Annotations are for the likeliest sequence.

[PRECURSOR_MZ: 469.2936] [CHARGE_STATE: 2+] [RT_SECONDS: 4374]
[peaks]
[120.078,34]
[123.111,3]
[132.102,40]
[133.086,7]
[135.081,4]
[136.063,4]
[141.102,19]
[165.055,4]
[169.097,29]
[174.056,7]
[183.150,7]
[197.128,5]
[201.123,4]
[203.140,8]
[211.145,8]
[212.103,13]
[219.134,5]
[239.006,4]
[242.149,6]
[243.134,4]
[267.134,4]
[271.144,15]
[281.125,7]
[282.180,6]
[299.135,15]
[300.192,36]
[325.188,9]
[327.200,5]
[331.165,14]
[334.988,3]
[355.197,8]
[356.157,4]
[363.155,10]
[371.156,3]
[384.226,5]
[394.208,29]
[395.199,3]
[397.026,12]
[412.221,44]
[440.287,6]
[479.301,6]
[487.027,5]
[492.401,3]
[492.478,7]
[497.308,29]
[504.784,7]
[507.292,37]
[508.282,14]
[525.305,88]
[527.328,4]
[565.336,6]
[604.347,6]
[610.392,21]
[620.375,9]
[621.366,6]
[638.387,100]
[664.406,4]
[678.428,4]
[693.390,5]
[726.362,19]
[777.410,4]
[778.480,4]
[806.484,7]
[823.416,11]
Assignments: {"132.102": "y1 +L", "203.140": "y2 +A", "300.192": "y3 +P", "211.145": "b2 +IP", "325.188": "b3 +N", "412.221": "b4 +S", "525.305": "b5 +I", "638.387": "b6 +I", "806.484": "b8 +PA", "282.180": "y3-H2O", "394.208": "b4-H2O", "507.292": "b5-H2O", "508.282": "b5-NH3", "620.375": "b6-H2O", "621.366": "b6-NH3", "183.150": "a2", "384.226": "a4", "497.308": "a5", "610.392": "a6", "778.480": "a8", "141.102": "internal PA-CO", "169.097": "internal PA", "201.123": "internal SI", "212.103": "internal PN", "281.125": "internal PNS-H2O", "299.135": "internal PNS"}
First choice: IPNSIIPAL (near certain)
Modifications: none
Monoisotopic mass: 936.5644 Da
Error: +8.8 ppm
Share of listed intensity explained: 69%
Protein match: Lysophospholipid acyltransferase 5 (LPCAT3, Q6P1A2)
Location: 223-231
Species: Homo sapiens
Measured neutral mass: 936.573 Da

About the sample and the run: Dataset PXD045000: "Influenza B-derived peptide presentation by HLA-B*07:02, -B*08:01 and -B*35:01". The sample was sourced from Homo sapiens. Experimental condition: strain: C1R.B*35:01; material: B-lymphoblastoid cells; genotype: transfected with HLA-B*35:01; treatment: uninfected; extract: HLA class I peptides immunopurified with W6/32 antibody; fraction: pool 2. These peptides were analyzed without prior protease digestion. Recorded on Q Exactive.